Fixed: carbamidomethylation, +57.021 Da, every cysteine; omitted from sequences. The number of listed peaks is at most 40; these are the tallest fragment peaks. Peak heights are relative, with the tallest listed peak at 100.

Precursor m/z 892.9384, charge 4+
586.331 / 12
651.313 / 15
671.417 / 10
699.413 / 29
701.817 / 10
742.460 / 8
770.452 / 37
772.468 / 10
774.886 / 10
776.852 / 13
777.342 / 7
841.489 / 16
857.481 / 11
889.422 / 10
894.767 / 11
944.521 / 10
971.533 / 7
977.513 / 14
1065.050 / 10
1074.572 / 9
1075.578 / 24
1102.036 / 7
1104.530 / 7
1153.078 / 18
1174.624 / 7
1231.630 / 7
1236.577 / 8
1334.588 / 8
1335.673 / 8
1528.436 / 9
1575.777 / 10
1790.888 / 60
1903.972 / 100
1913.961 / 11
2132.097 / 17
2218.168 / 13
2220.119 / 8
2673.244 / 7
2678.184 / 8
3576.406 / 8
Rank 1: TTNRILASSCCSSNILGSVNVCGFEPDQVKVR
Confidence: 90%
Alternative assignments: n/a
Elemental formula: C147H246N46O51S3
Precursor mass error: +0.4 ppm
Explained intensity: 59%
Bond coverage: 13 of 31
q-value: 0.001
Protein match: Outer dense fiber protein 1 (Odf1, Q61999)
Observed mass: 3567.724 Da
Residues the ladder does not order: T1-I5, S13-N14, G17-C22, G23-E25, P26-R32
Assignments: 841.489 = y7, 1174.624 = y10, 1790.888 = y16, 1903.972 = y17, 2218.168 = y20, 1153.078 = y21 2+, 586.331 = b5, 699.413 = b6, 770.452 = b7, 857.481 = b8, 944.521 = b9, 1104.530 = b10, 776.852 = b14 2+, 1334.588 = b12-NH3, 671.417 = a6, 742.460 = a7

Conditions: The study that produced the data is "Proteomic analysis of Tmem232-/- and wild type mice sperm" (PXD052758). Derived from Mus musculus. Experimental condition: material: sperm from caudal epididymis; time: 8 weeks old; multiplexed genotypes: Tmem232 knockout and wild type. The enzyme used for digestion was trypsin. Acquisition was done on timsTOF Pro. Fragment peaks have been charge-reduced to 1+ wherever their charge could be determined.